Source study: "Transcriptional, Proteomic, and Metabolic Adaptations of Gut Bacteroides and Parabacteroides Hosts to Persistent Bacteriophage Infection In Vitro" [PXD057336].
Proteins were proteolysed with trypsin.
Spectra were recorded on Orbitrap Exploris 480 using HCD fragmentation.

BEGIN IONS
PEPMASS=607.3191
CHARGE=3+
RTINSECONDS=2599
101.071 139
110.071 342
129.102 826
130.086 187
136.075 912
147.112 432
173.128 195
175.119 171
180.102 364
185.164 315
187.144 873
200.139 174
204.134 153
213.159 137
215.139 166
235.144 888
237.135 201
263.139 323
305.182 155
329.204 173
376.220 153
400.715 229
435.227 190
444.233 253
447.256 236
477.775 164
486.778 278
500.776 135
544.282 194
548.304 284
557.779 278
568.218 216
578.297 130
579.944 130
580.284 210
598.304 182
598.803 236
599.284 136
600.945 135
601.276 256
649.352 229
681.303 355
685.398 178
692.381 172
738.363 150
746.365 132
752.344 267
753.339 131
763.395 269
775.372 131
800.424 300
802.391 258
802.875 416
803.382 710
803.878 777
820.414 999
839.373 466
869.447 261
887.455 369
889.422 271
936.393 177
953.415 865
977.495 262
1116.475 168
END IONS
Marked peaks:
* 147.112 = y1 +K
* 204.134 = y2 +G
* 305.182 = y3 +T
* 376.220 = y4 +A
* 447.256 = y5 +A
* 548.304 = y6 +T
* 649.352 = y7 +T
* 763.395 = y8 +N
* 820.414 = y9 +G
* 685.398 = b6
* 800.424 = b7 +D
* 400.715 = b7++
* 887.455 = b8 +S
* 444.233 = b8++
* 500.776 = b9++ +L
* 129.102 = y1-H2O
* 130.086 = y1-NH3
* 180.102 = y4-NH3++
* 746.365 = y8-NH3
* 803.382 = y9-NH3
* 869.447 = b8-H2O
* 435.227 = b8-H2O++
Proposed peptide: KRTDALDSLGNTTAATGK
Assignment confidence: 99%
Other possibilities: -
Modifications: none
Chemical formula: C74H130N24O29
Mass error: -4.4 ppm
Explained intensity: 36%
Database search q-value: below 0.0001
Further peaks fit a co-eluting peptide: VYNSALNM[Oxidation]C[Carbamidomethyl]K (2+), giving b2 263.139, y4 568.218, y5 681.303, y6 752.344, y7 839.373, y8 953.415, y9 1116.475